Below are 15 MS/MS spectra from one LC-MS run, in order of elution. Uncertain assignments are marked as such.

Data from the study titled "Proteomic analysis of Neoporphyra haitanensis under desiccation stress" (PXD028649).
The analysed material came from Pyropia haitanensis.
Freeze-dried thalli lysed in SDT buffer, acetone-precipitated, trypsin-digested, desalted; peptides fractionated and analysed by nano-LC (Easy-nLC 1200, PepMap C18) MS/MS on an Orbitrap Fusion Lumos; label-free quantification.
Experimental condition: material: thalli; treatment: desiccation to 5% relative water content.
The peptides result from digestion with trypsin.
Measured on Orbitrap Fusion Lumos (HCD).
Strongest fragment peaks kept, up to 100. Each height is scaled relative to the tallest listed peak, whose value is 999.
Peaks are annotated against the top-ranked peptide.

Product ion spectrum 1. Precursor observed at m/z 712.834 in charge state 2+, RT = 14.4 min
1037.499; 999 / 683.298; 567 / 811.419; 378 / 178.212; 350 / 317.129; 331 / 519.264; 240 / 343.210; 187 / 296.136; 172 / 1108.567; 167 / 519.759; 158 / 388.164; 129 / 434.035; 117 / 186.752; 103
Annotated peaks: 343.210 (y3 +APR) | 811.419 (y9) | 1037.499 (y11 +PE) | 519.264 (y11++) | 317.129 (b3 +GMQ) | 388.164 (b4 +A)
Candidate peptides: {"GMQAPEGPAGADAPR": "90%"}

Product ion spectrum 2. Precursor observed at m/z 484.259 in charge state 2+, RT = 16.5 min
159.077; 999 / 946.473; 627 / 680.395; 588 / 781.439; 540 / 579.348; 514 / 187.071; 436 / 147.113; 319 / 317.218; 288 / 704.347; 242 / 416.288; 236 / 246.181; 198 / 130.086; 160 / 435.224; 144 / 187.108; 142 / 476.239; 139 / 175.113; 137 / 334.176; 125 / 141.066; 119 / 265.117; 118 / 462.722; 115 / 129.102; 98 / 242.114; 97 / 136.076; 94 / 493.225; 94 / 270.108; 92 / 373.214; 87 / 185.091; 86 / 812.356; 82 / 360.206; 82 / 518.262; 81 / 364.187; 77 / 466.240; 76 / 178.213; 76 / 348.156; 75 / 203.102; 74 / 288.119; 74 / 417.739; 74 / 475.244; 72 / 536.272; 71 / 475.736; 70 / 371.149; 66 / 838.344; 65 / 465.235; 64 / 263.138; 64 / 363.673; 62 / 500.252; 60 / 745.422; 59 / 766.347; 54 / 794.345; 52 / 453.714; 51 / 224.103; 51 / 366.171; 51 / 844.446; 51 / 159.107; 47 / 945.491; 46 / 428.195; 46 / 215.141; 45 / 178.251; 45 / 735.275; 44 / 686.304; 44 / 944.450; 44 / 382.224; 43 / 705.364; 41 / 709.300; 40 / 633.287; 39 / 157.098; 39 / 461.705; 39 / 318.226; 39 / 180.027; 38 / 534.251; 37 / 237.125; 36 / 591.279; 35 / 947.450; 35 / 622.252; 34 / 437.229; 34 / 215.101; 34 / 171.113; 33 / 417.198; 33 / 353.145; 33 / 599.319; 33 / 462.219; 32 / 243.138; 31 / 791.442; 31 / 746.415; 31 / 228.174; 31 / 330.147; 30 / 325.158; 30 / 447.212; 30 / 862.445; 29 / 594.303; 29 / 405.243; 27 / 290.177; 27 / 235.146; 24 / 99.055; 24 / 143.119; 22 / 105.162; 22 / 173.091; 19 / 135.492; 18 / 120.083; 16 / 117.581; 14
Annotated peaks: 147.113 (y1 +K) | 246.181 (y2 +V) | 317.218 (y3 +A) | 416.288 (y4 +V) | 579.348 (y5 +Y) | 290.177 (y5++) | 680.395 (y6 +T) | 781.439 (y7 +T) | 187.071 (b2 +DA) | 288.119 (b3 +T) | 129.102 (y1-H2O) | 130.086 (y1-NH3) | 382.224 (y7-H2O++) | 417.739 (y8-H2O++) | 270.108 (b3-H2O) | 371.149 (b4-H2O) | 633.287 (b6-H2O) | 159.077 (a2) | 475.244 (parent-H2O++) | 143.119 (VA-CO internal) | 171.113 (VA internal) | 173.091 (AT internal) | 185.091 (TT-H2O internal) | 203.102 (TT internal) | 235.146 (YV-CO internal) | 237.125 (TY-CO internal) | 263.138 (YV internal) | 265.117 (TY internal) | 334.176 (YVA internal) | 364.187 (TYV internal) | 435.224 (TYVA internal) | 465.235 (TTYV internal) | 136.076 (imm(Y))
Candidate peptides: {"DATTYVAVK": "99%"}

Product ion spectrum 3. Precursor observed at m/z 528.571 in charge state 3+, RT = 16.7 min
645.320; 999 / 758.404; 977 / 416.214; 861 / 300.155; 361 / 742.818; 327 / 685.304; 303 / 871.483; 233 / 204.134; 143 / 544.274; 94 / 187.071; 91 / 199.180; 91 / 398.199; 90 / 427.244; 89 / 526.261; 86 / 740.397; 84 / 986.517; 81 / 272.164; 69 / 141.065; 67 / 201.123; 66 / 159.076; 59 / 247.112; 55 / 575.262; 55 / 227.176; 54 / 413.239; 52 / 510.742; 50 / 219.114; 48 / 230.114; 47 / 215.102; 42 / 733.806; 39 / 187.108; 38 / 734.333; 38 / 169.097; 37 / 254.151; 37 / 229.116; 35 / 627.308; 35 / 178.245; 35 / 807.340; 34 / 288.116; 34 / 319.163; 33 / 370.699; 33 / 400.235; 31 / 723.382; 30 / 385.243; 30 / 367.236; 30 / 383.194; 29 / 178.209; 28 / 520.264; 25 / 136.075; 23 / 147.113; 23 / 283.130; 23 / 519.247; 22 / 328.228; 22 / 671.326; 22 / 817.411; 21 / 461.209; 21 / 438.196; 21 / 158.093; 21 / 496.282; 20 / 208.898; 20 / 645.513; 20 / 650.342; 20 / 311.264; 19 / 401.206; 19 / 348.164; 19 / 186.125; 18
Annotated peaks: none
Candidate peptides: not identified

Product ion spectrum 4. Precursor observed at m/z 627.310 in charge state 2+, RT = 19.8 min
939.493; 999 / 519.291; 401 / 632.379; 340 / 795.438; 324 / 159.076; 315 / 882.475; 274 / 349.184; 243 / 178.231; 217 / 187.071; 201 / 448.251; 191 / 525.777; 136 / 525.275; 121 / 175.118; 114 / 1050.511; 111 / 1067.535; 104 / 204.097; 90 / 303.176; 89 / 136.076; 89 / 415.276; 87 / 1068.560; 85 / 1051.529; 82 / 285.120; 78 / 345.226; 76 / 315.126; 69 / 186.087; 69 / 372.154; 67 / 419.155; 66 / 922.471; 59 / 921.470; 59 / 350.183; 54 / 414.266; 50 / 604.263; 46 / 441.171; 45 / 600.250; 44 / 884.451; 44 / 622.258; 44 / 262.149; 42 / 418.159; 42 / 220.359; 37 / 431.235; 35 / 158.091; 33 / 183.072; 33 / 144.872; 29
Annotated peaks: none
Candidate peptides: no peptide assigned

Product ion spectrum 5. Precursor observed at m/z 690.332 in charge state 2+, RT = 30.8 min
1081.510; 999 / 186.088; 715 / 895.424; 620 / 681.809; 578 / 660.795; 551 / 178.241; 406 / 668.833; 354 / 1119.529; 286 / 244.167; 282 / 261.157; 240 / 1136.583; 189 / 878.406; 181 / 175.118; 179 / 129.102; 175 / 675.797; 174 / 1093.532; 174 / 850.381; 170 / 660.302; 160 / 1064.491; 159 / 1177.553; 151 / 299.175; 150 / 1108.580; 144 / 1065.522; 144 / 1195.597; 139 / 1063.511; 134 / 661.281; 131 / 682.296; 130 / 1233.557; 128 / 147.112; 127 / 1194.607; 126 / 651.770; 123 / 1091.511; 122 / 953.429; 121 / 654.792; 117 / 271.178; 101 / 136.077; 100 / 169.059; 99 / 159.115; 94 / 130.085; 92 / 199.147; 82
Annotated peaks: 147.112 (y1 +K) | 261.157 (y2 +N) | 895.424 (y8) | 1081.510 (y9 +W) | 1194.607 (y10 +I) | 186.088 (b2 +AN) | 299.175 (b3 +I) | 1119.529 (b10) | 1233.557 (b11 +N) | 129.102 (y1-H2O) | 130.085 (y1-NH3) | 878.406 (y8-NH3) | 1063.511 (y9-H2O) | 1064.491 (y9-NH3) | 1177.553 (y10-NH3) | 169.059 (b2-NH3) | 271.178 (a3) | 681.809 (parent-NH3++)
Candidate peptides: {"ANIWGVEPTENK with a sodium ion in place of a proton (+21.982 Da); the site is not settled": "40%", "anything else": "60%"}

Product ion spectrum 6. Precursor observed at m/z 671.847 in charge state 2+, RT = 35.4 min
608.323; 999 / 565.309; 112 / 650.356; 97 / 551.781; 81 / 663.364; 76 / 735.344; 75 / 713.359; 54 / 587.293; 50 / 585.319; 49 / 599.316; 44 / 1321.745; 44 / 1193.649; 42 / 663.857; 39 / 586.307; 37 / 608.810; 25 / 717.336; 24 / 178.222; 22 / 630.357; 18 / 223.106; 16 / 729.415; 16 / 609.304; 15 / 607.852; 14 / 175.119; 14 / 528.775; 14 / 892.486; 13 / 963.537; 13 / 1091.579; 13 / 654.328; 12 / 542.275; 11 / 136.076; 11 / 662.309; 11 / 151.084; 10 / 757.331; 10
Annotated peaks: 175.119 (y1 +R) | 630.357 (y6) | 729.415 (y7 +V) | 892.486 (y8 +Y) | 963.537 (y9 +A) | 1091.579 (y11 +GA) | 223.106 (a2) | 136.076 (imm(Y))
Candidate peptides: {"SYGAAYVGLDVAR picked at isotope +1": "90%"}

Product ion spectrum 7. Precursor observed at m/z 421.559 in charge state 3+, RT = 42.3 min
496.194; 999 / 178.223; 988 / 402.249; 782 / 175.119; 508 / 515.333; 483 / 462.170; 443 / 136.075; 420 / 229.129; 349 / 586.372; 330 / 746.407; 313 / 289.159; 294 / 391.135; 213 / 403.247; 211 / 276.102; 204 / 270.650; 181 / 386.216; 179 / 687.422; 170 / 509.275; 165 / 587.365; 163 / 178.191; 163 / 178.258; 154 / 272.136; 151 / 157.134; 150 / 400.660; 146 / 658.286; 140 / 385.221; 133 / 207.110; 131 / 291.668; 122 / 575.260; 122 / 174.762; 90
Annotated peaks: 175.119 (y1 +R) | 289.159 (y2 +N) | 402.249 (y3 +L) | 515.333 (y4 +I) | 586.372 (y5 +A) | 687.422 (y6 +T) | 276.102 (b2 +M(ox)Q) | 391.135 (b3 +D) | 462.170 (b4 +A) | 575.260 (b5 +I) | 272.136 (y2-NH3) | 385.221 (y3-NH3) | 658.286 (b6-H2O)
Candidate peptides: {"M(ox)QDAITAILNR picked at isotope +1": "99%"}

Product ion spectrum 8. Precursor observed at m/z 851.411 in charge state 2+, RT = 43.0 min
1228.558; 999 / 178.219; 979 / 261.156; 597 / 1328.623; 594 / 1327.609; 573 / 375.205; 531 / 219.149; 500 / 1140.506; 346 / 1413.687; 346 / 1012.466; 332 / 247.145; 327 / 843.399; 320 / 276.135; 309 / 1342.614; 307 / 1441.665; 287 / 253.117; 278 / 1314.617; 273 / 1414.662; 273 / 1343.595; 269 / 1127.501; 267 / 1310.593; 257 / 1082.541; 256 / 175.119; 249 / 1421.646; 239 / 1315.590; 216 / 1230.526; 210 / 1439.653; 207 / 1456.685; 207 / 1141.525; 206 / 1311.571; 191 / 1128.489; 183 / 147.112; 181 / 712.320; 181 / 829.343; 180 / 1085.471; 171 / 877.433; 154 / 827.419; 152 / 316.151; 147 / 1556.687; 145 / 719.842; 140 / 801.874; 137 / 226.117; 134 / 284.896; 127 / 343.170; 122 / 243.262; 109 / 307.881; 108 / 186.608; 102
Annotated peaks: 147.112 (y1 +K) | 261.156 (y2 +N) | 1012.466 (y9) | 1127.501 (y10 +D) | 1228.558 (y11 +T) | 1327.609 (y12 +V) | 801.874 (y14++ +FQ) | 247.145 (b2 +VF) | 375.205 (b3 +Q) | 1140.506 (b10) | 1342.614 (b12 +MA) | 1441.665 (b13 +V) | 1310.593 (y12-NH3) | 719.842 (y13-NH3++) | 219.149 (a2) | 276.135 (FQ internal) | 316.151 (VTD internal) | 1328.623 (y12 M+1)
Candidate peptides: {"VFQVTDGEIEMAVNK with a sodium ion in place of a proton (+21.982 Da) (unlocalised)": "90%"}

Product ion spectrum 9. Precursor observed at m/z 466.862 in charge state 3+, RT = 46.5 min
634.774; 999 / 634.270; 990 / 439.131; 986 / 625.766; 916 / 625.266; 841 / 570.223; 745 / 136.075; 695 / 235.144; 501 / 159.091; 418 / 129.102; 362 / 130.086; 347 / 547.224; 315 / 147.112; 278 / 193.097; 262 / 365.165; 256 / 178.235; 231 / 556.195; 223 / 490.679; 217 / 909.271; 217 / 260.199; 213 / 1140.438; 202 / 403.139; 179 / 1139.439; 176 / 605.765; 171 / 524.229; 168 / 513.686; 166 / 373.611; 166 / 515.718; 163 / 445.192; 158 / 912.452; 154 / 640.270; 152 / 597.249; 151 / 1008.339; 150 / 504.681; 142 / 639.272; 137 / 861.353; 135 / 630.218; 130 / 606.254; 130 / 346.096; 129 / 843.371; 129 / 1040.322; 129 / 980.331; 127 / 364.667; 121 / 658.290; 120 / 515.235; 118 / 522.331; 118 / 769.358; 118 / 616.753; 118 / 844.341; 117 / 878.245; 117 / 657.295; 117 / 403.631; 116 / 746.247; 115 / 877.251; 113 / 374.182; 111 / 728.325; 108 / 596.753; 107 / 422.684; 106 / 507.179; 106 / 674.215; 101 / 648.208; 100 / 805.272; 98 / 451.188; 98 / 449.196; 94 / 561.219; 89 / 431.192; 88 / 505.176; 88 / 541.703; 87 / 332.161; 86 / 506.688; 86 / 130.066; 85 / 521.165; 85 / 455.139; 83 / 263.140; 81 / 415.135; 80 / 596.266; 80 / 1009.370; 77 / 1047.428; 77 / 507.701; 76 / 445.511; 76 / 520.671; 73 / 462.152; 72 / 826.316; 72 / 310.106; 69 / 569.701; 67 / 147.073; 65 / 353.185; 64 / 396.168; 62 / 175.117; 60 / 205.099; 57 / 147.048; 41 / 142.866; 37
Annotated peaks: 147.112 (y1 +K) | 260.199 (y2 +I) | 522.331 (y4 +YV) | 861.353 (y7 +D(ca)AD) | 431.192 (y7++) | 1047.428 (y8 +W) | 524.229 (y8++) | 605.765 (y9++ +Y) | 634.270 (y10++ +G) | 877.251 (b7) | 1040.322 (b8 +Y) | 129.102 (y1-H2O) | 130.086 (y1-NH3) | 843.371 (y7-H2O) | 844.341 (y7-NH3) | 422.684 (y7-NH3++) | 515.718 (y8-NH3++) | 596.753 (y9-H2O++) | 597.249 (y9-NH3++) | 625.266 (y10-H2O++) | 625.766 (y10-NH3++) | 136.075 (imm(Y)) | 159.091 (imm(W)) | 634.774 (y10++ M+1)
Candidate peptides: {"MGYWDADYVIK with a calcium ion in place of two protons (+37.947 Da) (unlocalised)": "90%"}

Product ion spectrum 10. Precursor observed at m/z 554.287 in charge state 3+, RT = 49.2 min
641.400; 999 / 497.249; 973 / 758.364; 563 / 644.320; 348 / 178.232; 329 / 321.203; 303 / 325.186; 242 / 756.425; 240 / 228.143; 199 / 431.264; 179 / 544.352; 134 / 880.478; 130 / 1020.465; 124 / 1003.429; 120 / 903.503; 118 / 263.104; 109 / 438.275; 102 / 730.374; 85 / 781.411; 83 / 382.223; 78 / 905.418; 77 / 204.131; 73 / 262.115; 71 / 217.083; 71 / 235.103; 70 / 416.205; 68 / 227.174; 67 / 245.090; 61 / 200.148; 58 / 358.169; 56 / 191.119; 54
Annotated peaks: 204.131 (y2 +GK) | 431.264 (y4 +NL) | 544.352 (y5 +L) | 641.400 (y6 +P) | 321.203 (y6++) | 756.425 (y7 +D) | 903.503 (y8 +F) | 228.143 (b2 +RA) | 382.223 (b4 +PG) | 497.249 (b5 +D) | 644.320 (b6 +F) | 758.364 (b7 +N) | 905.418 (b8 +F) | 1020.465 (b9 +D) | 1003.429 (b9-NH3) | 200.148 (a2) | 263.104 (DF internal) | 325.186 (PLN internal) | 438.275 (PLNL internal)
Candidate peptides: {"RAPGDFNFDPLNLGK": "99%"}

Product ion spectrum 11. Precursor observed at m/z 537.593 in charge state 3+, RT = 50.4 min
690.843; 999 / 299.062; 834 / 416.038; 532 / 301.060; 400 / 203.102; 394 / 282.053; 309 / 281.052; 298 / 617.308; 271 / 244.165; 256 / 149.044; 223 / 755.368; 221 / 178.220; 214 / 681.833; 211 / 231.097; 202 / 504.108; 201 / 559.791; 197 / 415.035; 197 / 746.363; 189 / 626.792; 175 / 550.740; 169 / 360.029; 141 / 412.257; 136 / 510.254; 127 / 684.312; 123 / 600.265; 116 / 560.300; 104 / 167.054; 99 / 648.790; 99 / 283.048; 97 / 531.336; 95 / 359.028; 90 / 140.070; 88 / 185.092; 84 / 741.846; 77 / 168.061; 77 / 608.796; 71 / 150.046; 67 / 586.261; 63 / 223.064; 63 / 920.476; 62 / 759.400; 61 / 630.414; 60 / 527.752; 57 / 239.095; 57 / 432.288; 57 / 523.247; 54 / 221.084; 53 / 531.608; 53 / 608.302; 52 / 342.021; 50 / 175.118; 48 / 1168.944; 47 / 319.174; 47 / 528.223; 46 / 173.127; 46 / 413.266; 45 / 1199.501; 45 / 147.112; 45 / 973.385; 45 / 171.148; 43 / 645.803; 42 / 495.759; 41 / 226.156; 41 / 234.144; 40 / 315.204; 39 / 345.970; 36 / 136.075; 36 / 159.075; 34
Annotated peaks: 147.112 (y1 +K) | 244.165 (y2 +P) | 315.204 (y3 +A) | 412.257 (y4 +P) | 510.254 (y9++) | 559.791 (y10++ +V) | 617.308 (y11++ +D) | 690.843 (y12++ +F) | 755.368 (y13++ +E) | 231.097 (b2 +TE) | 1199.501 (b10) | 226.156 (y2-H2O) | 608.302 (y11-H2O++) | 608.796 (y11-NH3++) | 681.833 (y12-H2O++) | 746.363 (y13-H2O++) | 203.102 (a2)
Candidate peptides: {"TEFDVVLEEVPAPK with a calcium ion in place of two protons (+37.947 Da) (unlocalised)": "90%"}

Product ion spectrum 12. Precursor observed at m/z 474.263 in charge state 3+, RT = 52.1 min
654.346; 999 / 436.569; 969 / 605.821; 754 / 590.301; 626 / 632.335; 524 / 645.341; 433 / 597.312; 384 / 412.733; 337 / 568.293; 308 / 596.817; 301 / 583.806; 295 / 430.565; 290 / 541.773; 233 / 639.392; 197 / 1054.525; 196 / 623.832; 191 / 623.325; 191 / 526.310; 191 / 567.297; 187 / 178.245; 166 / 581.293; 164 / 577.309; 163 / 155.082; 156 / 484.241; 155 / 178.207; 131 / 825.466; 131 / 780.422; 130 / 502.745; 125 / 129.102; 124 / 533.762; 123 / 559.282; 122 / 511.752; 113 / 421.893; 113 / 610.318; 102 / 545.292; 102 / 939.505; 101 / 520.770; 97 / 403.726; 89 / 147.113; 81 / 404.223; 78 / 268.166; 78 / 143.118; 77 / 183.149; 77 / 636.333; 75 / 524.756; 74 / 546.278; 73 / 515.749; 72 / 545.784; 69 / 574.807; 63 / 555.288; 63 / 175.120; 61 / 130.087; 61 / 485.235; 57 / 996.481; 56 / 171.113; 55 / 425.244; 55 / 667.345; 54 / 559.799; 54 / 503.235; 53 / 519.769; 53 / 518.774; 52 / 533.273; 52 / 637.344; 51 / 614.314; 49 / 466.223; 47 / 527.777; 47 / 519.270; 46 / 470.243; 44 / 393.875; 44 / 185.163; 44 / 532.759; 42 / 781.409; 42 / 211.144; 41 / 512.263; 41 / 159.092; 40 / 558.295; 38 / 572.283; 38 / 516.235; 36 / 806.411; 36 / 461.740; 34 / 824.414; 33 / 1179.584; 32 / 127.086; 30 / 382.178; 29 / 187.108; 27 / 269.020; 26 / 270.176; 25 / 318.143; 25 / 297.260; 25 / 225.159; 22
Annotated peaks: 147.113 (y1 +K) | 470.243 (y8++) | 520.770 (y9++ +T) | 577.309 (y10++ +L) | 605.821 (y11++ +G) | 654.346 (y12++ +P) | 436.569 (y12+++) | 211.144 (b2 +IP) | 268.166 (b3 +G) | 129.102 (y1-H2O) | 130.087 (y1-NH3) | 512.263 (y9-NH3++) | 596.817 (y11-H2O++) | 597.312 (y11-NH3++) | 645.341 (y12-H2O++) | 183.149 (a2)
Candidate peptides: {"IPGLTDLQIATLK with a calcium ion in place of two protons (+37.947 Da); the site is not settled": "90%"}

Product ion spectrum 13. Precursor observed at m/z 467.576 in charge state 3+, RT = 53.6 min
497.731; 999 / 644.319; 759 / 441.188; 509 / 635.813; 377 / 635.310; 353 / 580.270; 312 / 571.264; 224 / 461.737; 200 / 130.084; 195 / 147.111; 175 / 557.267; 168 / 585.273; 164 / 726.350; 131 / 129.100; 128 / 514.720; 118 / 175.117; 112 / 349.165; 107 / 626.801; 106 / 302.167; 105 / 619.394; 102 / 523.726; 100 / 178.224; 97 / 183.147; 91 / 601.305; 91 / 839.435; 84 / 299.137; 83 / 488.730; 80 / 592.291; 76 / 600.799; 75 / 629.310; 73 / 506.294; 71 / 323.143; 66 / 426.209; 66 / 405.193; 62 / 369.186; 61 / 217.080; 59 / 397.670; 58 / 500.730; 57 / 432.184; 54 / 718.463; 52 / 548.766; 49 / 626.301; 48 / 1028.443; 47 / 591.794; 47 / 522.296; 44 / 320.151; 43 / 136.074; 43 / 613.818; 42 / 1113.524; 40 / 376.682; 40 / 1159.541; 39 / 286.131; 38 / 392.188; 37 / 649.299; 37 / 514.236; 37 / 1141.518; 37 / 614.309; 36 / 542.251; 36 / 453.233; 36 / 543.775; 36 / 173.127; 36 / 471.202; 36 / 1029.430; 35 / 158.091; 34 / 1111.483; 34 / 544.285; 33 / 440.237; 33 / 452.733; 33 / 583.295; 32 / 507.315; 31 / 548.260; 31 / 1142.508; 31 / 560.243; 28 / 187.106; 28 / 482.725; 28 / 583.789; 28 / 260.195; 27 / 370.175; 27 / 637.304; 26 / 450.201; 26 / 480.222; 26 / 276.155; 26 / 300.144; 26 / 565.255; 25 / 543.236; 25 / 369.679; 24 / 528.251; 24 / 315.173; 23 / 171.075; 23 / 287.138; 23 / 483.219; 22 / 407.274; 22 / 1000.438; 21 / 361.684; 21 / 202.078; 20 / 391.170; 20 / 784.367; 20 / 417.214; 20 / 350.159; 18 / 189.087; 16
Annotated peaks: 147.111 (y1 +K) | 260.195 (y2 +I) | 560.243 (y4 +D(ca)F) | 543.775 (y9++) | 600.799 (y10++ +N) | 644.319 (y11++ +S) | 1141.518 (b10) | 129.100 (y1-H2O) | 130.084 (y1-NH3) | 591.794 (y10-H2O++) | 592.291 (y10-NH3++) | 635.310 (y11-H2O++) | 635.813 (y11-NH3++) | 173.127 (a2) | 1113.524 (a10) | 601.305 (y10++ M+1)
Candidate peptides: {"ISNLSQVVDFIK, carrying a calcium ion in place of two protons (+37.947 Da) at an undetermined site": "90%"}

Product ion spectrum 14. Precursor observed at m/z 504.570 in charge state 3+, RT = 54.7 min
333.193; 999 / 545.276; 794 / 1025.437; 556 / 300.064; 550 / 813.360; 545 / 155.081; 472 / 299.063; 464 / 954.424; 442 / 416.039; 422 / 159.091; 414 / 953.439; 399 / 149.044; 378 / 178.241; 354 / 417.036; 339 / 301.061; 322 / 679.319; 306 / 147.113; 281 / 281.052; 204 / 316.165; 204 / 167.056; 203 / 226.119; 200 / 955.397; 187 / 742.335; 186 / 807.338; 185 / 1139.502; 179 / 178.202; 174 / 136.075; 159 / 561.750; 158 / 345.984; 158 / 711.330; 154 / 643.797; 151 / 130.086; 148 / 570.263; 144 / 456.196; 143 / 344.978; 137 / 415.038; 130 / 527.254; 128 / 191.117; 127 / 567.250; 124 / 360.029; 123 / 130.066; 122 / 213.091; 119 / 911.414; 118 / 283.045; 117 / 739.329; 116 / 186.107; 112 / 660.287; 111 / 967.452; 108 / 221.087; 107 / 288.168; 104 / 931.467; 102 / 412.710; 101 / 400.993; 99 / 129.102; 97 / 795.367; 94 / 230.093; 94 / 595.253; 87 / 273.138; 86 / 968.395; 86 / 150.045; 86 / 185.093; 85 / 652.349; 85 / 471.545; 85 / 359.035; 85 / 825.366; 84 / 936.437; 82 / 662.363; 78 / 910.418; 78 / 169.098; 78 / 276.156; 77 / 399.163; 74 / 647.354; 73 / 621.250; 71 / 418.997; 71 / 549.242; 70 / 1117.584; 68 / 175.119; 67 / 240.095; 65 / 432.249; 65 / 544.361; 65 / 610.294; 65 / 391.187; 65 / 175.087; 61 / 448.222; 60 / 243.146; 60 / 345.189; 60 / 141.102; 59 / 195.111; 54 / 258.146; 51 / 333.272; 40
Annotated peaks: 147.113 (y1 +K) | 333.193 (y2 +W) | 448.222 (y3 +D) | 545.276 (y4 +P) | 273.138 (y4++) | 795.367 (y6 +LD(na)) | 953.439 (y8 +GT) | 1139.502 (y9 +W) | 570.263 (y9++) | 643.797 (y10++ +F) | 679.319 (y11++ +A) | 155.081 (b2 +GP) | 226.119 (b3 +A) | 129.102 (y1-H2O) | 130.086 (y1-NH3) | 316.165 (y2-NH3) | 527.254 (y4-H2O) | 561.750 (y9-NH3++) | 159.091 (imm(W))
Candidate peptides: {"GPAFWGTLDPDWK + a sodium ion in place of a proton (+21.982 Da) (site open)": "90%"}

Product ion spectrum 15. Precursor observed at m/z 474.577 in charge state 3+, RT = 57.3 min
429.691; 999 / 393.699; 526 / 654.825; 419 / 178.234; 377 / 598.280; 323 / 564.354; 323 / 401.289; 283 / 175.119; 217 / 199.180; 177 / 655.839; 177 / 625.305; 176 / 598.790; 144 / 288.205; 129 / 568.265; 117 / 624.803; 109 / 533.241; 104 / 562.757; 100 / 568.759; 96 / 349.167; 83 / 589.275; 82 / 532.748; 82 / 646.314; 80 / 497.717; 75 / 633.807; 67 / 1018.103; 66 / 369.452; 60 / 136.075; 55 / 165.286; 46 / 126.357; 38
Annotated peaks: 175.119 (y1 +R) | 288.205 (y2 +I) | 401.289 (y3 +I) | 564.354 (y4 +Y) | 562.757 (y8++) | 598.280 (y9++ +A) | 654.825 (y10++ +I) | 589.275 (y9-H2O++) | 646.314 (y10-NH3++) | 199.180 (a2) | 136.075 (imm(Y))
Candidate peptides: {"IIAPYFDYIIR, carrying a calcium ion in place of two protons (+37.947 Da) at an undetermined site": "90%"}